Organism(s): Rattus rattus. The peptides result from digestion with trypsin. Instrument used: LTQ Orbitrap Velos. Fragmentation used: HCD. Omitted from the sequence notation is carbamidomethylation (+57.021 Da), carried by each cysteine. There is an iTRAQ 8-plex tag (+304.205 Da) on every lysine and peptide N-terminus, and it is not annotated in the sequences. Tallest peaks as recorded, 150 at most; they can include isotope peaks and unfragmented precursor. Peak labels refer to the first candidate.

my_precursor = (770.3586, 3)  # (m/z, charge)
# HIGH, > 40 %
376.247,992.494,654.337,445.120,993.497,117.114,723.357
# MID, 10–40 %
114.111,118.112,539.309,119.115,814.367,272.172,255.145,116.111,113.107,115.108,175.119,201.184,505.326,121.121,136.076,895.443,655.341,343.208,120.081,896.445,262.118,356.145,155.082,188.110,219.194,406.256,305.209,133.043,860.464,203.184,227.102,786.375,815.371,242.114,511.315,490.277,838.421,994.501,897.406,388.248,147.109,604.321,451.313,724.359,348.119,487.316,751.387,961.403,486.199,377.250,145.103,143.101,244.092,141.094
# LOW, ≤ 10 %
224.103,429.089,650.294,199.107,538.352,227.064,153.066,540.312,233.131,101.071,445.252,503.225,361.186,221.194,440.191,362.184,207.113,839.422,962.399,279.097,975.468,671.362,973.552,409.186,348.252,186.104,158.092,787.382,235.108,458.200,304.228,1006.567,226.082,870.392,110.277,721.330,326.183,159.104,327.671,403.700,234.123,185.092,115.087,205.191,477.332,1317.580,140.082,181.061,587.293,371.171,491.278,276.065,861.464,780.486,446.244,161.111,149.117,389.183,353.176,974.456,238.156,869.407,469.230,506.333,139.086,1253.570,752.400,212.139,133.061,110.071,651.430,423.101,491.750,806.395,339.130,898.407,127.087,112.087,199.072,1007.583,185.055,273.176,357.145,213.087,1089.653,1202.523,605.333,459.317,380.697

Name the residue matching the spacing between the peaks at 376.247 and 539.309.
gap=163.062; residue=tyrosine (Y); residue mass=163.063

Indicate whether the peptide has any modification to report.
Yes, it bears oxidation on M5.

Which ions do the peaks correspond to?
175.119 y1, 272.172 y2, 343.208 y3, 490.277 y4, 604.321 y5, 751.387 y6, 838.421 y7, 895.443 y8, 992.494 y9, 376.247 b1, 539.309 b2, 654.337 b3, 814.367 b4, 961.403 b5, 1317.580 b8, 158.092 y1-NH3, 255.145 y2-NH3, 326.183 y3-NH3, 587.293 y5-NH3, 975.468 y9-NH3, 897.406 b5-CH4SO, 1253.570 b8-CH4SO, 348.252 a1, 511.315 a2, 786.375 a4, 127.087 internal-PG-CO, 155.082 internal-PG, 185.092 internal-DP-CO, 207.113 internal-SF-CO, 213.087 internal-DP, 224.103 internal-PGS-H2O, 234.123 internal-FN-CO, 235.108 internal-SF, 242.114 internal-PGS, 244.092 internal-QD, 262.118 internal-FN, 276.065 internal-DC, 279.097 internal-YD, 357.145 internal-DPGS, 389.183 internal-M(ox)LQ, 409.186 internal-FNF, 423.101 internal-DCM(ox), 503.225 internal-PGSFN, 650.294 internal-PGSFNF, 101.071 immonium Q, 112.087 immonium R-NH3, 133.043 immonium C(cam), 136.076 immonium Y, 305.209 cleaved tag, 113.107 reporter ion, 114.111 reporter ion, 115.108 reporter ion, 116.111 reporter ion, 117.114 reporter ion, 118.112 reporter ion, 119.115 reporter ion, 121.121 reporter ion, 273.176 y2 M+1, 377.250 b1 M+1, 491.278 y4 M+1, 540.312 b2 M+1, 605.333 y5 M+1, 655.341 b3 M+1, 752.400 y6 M+1, 787.382 a4 M+1, 815.371 b4 M+1, 839.422 y7 M+1, 896.445 y8 M+1, 898.407 b5-CH4SO M+1, 962.399 b5 M+1, 993.497 y9 M+1, 994.501 y9 M+2

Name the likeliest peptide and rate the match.
- AYDCM(ox)LQDPGSFNFAPR | 99%